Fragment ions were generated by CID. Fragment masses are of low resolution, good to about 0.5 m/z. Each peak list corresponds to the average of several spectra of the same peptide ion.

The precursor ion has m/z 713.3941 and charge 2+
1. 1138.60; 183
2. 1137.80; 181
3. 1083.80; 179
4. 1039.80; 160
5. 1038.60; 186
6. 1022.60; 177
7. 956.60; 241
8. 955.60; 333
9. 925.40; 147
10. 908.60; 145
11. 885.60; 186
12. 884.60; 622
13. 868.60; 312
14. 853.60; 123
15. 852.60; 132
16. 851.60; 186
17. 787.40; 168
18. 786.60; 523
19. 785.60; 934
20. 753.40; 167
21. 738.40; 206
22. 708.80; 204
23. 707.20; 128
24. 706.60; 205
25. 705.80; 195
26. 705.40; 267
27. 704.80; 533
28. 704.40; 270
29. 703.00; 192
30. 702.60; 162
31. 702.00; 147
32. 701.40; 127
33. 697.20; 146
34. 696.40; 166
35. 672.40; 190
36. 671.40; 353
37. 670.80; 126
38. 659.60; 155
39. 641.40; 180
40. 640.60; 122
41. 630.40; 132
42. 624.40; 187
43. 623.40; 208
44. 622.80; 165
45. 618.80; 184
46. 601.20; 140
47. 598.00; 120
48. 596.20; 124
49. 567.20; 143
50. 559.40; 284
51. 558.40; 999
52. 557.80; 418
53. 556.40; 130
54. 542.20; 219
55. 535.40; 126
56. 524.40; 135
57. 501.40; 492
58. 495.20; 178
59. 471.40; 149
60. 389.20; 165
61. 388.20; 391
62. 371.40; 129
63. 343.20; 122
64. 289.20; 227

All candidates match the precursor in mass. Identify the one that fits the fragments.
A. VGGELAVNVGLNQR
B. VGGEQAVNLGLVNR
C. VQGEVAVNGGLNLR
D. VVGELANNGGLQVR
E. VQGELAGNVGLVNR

Best fit: B
The counts of b and y ions that match are 3 for A, 17 for B, 1 for C, 0 for D and 9 for E.

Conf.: 0.99
Marked peaks: 289.20 is y2+, 388.20 is y3+, 501.40 is y4+, 558.40 is y5+, 671.40 is y6+, 785.60 is y7+, 884.60 is y8+, 955.60 is y9+, 1083.80 is y10+, 343.20 is b4+, 471.40 is b5+, 542.20 is b6+, 641.40 is b7+, 868.60 is b9+, 925.40 is b10+, 1038.60 is b11+, 1137.80 is b12+, 524.40 is b6-H2O+, 623.40 is b7-H2O+, 738.40 is b8-NH3+, 704.80 is p-H2O++, 559.40 is y5+ M+1, 672.40 is y6+ M+1, 786.60 is y7+ M+1, 885.60 is y8+ M+1, 956.60 is y9+ M+1